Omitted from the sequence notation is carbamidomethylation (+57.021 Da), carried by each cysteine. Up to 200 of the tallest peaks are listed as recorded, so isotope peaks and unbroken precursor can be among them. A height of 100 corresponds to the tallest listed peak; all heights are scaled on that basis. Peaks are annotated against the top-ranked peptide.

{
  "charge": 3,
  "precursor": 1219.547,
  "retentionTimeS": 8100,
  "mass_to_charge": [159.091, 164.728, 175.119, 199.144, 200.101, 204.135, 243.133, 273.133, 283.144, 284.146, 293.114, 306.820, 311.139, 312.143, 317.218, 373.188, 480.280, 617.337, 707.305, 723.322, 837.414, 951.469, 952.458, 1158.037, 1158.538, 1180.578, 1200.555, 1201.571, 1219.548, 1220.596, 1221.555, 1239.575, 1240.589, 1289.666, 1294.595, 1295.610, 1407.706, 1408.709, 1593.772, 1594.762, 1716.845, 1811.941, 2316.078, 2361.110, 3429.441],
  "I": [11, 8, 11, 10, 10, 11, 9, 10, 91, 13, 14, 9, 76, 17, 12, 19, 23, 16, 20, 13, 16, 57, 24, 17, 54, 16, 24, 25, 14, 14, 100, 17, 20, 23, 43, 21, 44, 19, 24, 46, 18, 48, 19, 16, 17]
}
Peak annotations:
- y2, 204.14
- y3, 317.22
- y4, 480.28
- y5, 617.34
- y8, 951.47
- y11, 1294.60
- y12, 1407.71
- y13, 1593.77
- y19^2, 1158.04
- y20^2, 1239.58
- b2, 311.14
- b6-NH3, 707.31
- a2, 283.14
- prec^3, 1219.55
- int(IE), 243.13
- int(YE), 293.11
- int(PFQ), 373.19
- immonium W, 159.09
- a2 M+1, 284.15
- b2 M+1, 312.14
- y12 M+1, 1408.71
Top hit: FYIENGYEYYPFQGEYWLDEVGNYHYLGK
How sure: probable, 90%
Formula: C177H226N36O50; Share of listed intensity explained: 50%; Bonds covered: 11 of 28; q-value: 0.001; Order not fixed by the main ion series: F1-Y2, I3-Y9, P11-Y16, D19-V21, G22-Y24, G28-K29

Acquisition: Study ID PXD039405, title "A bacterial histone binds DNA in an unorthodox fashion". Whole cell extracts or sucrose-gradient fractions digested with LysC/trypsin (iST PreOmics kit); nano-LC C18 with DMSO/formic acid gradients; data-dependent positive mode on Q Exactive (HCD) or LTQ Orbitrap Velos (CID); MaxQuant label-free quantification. The peptides result from digestion with trypsin. Fragmentation technique: HCD.